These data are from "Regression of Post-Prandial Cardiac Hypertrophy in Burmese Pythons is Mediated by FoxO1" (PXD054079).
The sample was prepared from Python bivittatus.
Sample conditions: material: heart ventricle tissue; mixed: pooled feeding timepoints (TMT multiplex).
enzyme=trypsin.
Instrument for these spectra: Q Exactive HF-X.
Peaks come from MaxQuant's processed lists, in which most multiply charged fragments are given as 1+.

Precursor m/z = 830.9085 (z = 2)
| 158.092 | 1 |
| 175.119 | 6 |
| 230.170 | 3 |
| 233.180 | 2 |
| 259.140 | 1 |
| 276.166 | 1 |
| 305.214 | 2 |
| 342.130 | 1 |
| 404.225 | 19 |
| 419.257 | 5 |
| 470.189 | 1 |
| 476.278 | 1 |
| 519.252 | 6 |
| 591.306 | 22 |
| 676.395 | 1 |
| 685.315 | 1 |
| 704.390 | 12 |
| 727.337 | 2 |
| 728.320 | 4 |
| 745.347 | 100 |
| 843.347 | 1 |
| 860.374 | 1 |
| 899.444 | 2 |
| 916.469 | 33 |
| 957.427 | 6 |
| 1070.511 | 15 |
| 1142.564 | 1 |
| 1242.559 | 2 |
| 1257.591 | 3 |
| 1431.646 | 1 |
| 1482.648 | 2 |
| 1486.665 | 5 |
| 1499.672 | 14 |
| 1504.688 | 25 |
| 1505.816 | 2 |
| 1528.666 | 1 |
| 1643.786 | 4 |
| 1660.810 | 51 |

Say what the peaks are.
m/z 175.119: y1 +R
m/z 276.166: y2 +T
m/z 404.225: y3 +Q
m/z 519.252: y4 +D
m/z 745.347: y6 +PE
m/z 860.374: y7 +D
m/z 957.427: y8 +P
m/z 1070.511: y9 +L
m/z 1242.559: y11 +GD
m/z 419.257: b1 +(+304.21)-N
m/z 476.278: b2 +G
m/z 591.306: b3 +D
m/z 704.390: b4 +L
m/z 916.469: b6 +PD
m/z 1142.564: b8 +PE
m/z 1257.591: b9 +D
m/z 158.092: y1-17
m/z 259.140: y2-17
m/z 727.337: y6-18
m/z 728.320: y6-17
m/z 843.347: y7-17
m/z 899.444: b6-17
m/z 676.395: a4
m/z 1660.810: precursor
m/z 342.130: internal DPE
m/z 470.189: internal PEDQ
m/z 305.214: cleaved tag

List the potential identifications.
(+304.21)-NGDLPDPEDQTR
Estimated confidence: 99%

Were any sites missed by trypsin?
The peptide contains none.

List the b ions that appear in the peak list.
b1, b2, b3, b4, b6, b8 and b9.

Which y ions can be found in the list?
y1, y2, y3, y4, y6, y7, y8, y9 and y11.